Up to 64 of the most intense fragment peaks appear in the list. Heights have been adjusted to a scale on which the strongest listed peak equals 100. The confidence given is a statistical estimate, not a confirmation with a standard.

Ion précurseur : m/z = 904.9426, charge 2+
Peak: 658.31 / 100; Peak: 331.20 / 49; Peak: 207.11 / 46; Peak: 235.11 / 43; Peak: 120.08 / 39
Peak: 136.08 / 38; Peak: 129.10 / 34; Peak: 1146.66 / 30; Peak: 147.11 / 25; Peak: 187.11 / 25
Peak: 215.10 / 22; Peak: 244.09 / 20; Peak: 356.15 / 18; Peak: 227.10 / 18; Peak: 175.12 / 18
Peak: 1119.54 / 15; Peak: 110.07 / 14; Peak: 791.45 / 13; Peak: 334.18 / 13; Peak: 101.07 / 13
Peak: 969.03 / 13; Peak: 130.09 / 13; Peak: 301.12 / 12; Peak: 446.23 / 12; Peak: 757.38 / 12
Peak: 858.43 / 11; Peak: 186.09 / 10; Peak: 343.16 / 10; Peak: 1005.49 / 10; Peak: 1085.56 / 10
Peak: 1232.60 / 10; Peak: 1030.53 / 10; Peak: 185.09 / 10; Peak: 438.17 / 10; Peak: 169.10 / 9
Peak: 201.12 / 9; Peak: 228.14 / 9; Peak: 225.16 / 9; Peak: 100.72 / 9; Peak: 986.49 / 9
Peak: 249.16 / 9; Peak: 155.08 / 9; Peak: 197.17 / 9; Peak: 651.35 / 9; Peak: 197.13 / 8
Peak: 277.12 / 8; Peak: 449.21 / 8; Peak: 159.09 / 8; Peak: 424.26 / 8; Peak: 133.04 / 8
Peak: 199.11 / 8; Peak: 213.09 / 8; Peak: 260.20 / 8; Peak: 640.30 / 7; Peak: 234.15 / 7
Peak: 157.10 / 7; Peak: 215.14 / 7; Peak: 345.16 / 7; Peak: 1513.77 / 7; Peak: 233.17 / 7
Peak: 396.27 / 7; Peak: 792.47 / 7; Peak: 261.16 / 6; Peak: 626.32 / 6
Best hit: SFVDQINFTVPDDPSK
Confidence: near certain
Mods: none
Molecular formula: C81H121N19O28
Calculated monoisotopic mass: 1807.8628 Da
Mass error: +4.3 ppm
Share of listed intensity explained: 60%
Backbone bonds with an ion: 12 of 15
Order not fixed by the main ion series: S1-F2, Q5-I6, P11-D12
Peaks accounted for: 101.07: imm Q, 120.08: imm F, 129.10: y1-18, 130.09: y1-17, 147.11: y1, 157.10: int PS-28, 185.09: int PS, 187.11: int VD-28, 197.13: int VP, 201.12: int TV, 207.11: a2, 213.09: int PD, 215.10: int VD, 228.14: int IN, 234.15: y2, 235.11: b2, 244.09: int DQ, 331.20: y3, 334.18: b3, 343.16: int VDQ, 446.23: y4, 449.21: b4, 640.30: y6-18, 658.31: y6, 757.38: y7, 858.43: y8, 1005.49: y9, 1119.54: y10

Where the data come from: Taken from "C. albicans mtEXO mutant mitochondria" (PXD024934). Organism(s): Candida albicans. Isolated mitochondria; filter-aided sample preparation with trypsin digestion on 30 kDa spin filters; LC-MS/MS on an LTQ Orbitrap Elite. The sample: material: isolated mitochondria; extract: FASP trypsin digest. Protease: trypsin. Fragmentation by HCD; spectra measured on LTQ Orbitrap Elite.